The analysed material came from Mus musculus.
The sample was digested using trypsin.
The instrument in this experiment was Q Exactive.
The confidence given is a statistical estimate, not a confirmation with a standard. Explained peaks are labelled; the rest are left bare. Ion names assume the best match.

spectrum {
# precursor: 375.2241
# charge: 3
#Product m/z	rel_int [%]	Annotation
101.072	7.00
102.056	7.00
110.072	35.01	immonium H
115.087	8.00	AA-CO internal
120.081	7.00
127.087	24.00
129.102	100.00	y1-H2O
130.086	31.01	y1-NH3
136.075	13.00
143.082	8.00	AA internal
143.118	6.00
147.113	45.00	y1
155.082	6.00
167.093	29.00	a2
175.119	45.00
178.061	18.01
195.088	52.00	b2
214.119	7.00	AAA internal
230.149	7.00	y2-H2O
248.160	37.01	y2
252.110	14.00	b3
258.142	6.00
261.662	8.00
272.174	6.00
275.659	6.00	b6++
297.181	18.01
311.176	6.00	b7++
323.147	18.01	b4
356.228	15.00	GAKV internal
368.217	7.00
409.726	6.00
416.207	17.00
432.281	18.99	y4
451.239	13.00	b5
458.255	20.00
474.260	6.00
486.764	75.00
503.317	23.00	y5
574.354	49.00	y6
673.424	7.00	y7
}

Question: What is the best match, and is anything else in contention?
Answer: GHGAKVAAALTK
Match probability: 0.99